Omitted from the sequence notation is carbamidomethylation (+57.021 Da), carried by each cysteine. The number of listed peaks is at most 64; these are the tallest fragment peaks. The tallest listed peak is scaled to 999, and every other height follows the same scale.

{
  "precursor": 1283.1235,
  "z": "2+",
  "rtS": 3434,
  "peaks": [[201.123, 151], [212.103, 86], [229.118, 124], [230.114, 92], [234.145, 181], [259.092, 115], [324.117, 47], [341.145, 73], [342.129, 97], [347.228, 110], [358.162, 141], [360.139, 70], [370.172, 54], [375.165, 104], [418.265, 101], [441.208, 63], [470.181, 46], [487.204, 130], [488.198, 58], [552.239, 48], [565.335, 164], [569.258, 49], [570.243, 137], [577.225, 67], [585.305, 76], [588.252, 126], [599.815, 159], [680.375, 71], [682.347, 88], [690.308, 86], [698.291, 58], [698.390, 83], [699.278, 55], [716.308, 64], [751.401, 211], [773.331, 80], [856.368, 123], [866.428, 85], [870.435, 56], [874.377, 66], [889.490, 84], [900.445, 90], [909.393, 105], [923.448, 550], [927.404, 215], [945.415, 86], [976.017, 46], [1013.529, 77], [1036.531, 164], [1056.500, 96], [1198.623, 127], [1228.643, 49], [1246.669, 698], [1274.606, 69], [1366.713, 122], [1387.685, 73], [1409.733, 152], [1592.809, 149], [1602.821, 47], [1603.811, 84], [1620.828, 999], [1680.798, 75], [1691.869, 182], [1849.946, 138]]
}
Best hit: DIEETQGTAPNYPLIGDADFAISK - 0.99
PTMs: none
Formula: C113H173N27O41
Calculated monoisotopic mass: 2564.2282 Da
Precursor error: +1.6 ppm
Explained intensity: 75%
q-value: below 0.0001
Protein match: Anti-oxydant protein, AhpC/TSA family (FRAAL0302, Q0RTW8)
Location: 83-106
Order taken from the database: D1-I2, P10-N11, P13-L14, A18-D19, S23-K24
Interpreted peaks: {"y15+": 1620.828, "y12+": 1246.669, "y9+": 923.448, "b9-H2O+": 927.404, "y7+": 751.401, "y16+": 1691.869, "y2+": 234.145, "y5+": 565.335, "y10+": 1036.531, "y13+": 1409.733, "a2+": 201.123, "b3+": 358.162, "y18+": 1849.946, "b5-H2O+": 570.243, "b4+": 487.204, "b5+": 588.252, "b2+": 229.118, "b8-H2O+": 856.368, "int(EE)": 259.092, "y3+": 347.228, "int(PNY)": 375.165, "y4+": 418.265, "int(EET-H2O)": 342.129, "int(TQ)": 230.114, "b9+": 945.415, "int(PN)": 212.103, "y8+": 866.428, "y15-NH3+": 1603.811, "int(PNYPLI)": 698.390, "b7+": 773.331, "int(PNYPL)": 585.305, "int(EET)": 360.139, "prec-NH3++": 1274.606, "b8+": 874.377, "b6+": 716.308, "int(EETQ)": 488.198, "b6-NH3+": 699.278, "y15-H2O+": 1602.821}

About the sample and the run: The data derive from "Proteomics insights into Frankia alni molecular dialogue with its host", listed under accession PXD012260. This sample is of Frankia alni ACN14a origin. Digest: trypsin. Source instrument: Q Exactive.